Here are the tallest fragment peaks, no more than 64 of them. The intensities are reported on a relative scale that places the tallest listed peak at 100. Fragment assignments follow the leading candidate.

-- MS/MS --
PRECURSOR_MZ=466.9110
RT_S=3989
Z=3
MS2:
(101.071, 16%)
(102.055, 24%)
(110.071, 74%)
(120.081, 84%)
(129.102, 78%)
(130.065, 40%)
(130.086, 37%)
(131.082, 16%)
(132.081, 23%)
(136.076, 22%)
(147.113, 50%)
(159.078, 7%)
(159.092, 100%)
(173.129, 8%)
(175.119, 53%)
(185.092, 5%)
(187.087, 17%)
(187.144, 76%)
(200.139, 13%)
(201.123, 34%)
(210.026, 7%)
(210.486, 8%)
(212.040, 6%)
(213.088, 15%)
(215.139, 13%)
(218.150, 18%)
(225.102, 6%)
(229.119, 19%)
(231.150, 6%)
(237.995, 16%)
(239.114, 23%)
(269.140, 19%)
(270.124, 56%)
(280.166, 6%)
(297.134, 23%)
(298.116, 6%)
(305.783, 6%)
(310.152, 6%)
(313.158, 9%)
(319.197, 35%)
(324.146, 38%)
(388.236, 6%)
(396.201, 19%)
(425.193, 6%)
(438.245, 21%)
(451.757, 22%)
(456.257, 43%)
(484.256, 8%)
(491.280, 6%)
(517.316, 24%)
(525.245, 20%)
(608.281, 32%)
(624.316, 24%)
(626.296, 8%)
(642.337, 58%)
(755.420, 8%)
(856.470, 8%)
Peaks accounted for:
y1	147.113
y2	218.150
y3	319.197
y4	456.257
y5	642.337
y6	755.420
y7	856.470
y1-18	129.102
y1-17	130.086
y2-18	200.139
y2-17	201.123
y4-18	438.245
y5-17^2+	313.158
y8-18^2+	484.256
b2-18	297.134
b2-17	298.116
b3-18	396.201
b4-18	525.245
b5-18	626.296
a1	101.071
internal TI-28	187.144
internal TI	215.139
internal VE	229.119
internal HT	239.114
internal HTA	310.152
internal WH	324.146
internal WHT	425.193
immonium E	102.055
immonium H	110.071
immonium W	159.092
Candidate peptides:
* QWVETIWHTAK [99%]
Modifications: none; Formula: C66H95N17O17; Mass error: +1.4 ppm; Intensity explained: 62%; Cleavages seen: 7 of 10; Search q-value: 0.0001; Source protein: Uncharacterized protein (BN1205_106920, B9QM74); Location: 342-352; Organism: Toxoplasma gondii; Measured neutral mass: 1397.711 Da

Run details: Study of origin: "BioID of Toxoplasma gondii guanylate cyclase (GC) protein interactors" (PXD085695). The sample under study is from Toxoplasma gondii RH. Digest: trypsin. Acquisition was done on Q Exactive.